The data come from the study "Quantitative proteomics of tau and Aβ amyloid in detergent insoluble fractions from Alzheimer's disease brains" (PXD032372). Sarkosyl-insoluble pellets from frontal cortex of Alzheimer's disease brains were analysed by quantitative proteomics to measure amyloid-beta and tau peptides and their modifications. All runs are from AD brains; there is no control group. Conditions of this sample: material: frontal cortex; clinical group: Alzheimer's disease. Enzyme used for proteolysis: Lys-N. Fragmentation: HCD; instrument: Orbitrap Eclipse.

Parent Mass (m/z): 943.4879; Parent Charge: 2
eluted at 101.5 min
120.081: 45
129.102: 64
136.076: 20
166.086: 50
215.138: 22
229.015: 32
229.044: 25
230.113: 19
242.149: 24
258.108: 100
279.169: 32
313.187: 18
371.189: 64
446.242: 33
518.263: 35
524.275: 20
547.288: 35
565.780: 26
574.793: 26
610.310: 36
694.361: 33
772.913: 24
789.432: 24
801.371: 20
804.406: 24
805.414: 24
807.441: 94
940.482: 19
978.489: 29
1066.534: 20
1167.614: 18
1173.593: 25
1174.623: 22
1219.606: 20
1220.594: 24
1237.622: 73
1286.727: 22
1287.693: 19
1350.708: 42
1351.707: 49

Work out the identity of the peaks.
166.086: y1
279.169: y2
446.242: b4
547.288: b5
694.361: b6
807.441: b7
1237.622: b12
1350.708: b13
804.406: b15(2+)
518.263: y4-H2O
789.432: b7-H2O
574.793: b11-H2O(2+)
1219.606: b12-H2O
1220.594: b12-NH3
610.310: b12-H2O(2+)
230.113: internal QE-CO
242.149: internal IQ
258.108: internal QE
313.187: internal AIQ
371.189: internal IQE
120.081: Imm-F
1351.707: b13 iso1

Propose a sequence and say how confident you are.
1. KM(+15.99)AVTFIGNSTAIQELF, 99%

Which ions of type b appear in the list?
b4, b5, b6, b7, b12, b13 and b15.

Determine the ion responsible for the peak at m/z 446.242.
The m/z 446.242 peak is b4, meaning the first 4 residues (KMAV), charge 1+.

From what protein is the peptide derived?
Tubulin beta chain (TUBB, P07437), residues 362 to 378.